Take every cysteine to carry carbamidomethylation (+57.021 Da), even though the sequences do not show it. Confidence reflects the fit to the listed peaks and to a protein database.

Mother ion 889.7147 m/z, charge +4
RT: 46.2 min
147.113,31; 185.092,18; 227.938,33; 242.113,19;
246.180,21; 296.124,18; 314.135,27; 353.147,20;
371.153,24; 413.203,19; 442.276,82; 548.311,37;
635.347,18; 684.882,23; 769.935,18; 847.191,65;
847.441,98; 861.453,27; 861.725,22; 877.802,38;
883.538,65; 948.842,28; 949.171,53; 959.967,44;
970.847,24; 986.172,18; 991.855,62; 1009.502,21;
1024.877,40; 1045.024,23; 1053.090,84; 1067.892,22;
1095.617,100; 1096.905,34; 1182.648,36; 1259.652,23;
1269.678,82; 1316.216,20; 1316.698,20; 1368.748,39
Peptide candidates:
- IGPSEVENVLM(+15.99)EHPAVAEVAVVSSPDPVRGEVVK, probability 0.99
Chemical formula: C155H255N41O52S
Share of listed intensity explained: 89%
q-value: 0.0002
Organism: Heterocephalus glaber
Order not fixed by the main ion series: N8-V9, M11-H13, P14-E18, P25-D26, P27-V32
Labelled peaks:
147.113,31 [y1]; 185.092,18 [int. PS]; 227.938,33 [unassigned]; 242.113,19 [int. GPS];
246.180,21 [y2]; 296.124,18 [int. PSE-H2O]; 314.135,27 [int. PSE]; 353.147,20 [unassigned];
371.153,24 [unassigned]; 413.203,19 [int. PSEV]; 442.276,82 [y8²⁺]; 548.311,37 [y10²⁺];
635.347,18 [y12²⁺]; 684.882,23 [y13²⁺]; 769.935,18 [y15²⁺]; 847.191,65 [y32⁴⁺];
847.441,98 [y32⁴⁺ 13C]; 861.453,27 [y33⁴⁺]; 861.725,22 [unassigned]; 877.802,38 [y25³⁺];
883.538,65 [y8]; 948.842,28 [y27³⁺]; 949.171,53 [y27³⁺ 13C]; 959.967,44 [b18²⁺];
970.847,24 [unassigned]; 986.172,18 [unassigned]; 991.855,62 [y28³⁺]; 1009.502,21 [b19²⁺];
1024.877,40 [y29³⁺]; 1045.024,23 [b20²⁺]; 1053.090,84 [y21²⁺]; 1067.892,22 [y30³⁺];
1095.617,100 [y10]; 1096.905,34 [y31³⁺]; 1182.648,36 [y11]; 1259.652,23 [y24²⁺];
1269.678,82 [y12]; 1316.216,20 [y25²⁺]; 1316.698,20 [unassigned]; 1368.748,39 [y13]

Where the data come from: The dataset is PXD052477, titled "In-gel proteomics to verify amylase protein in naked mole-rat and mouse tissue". Organisms in this study: Mus musculus and Heterocephalus glaber. The sample: extract: in-gel tryptic digest. The proteins had been digested by trypsin. Precursors were fragmented using HCD; instrument: Orbitrap Exploris 480.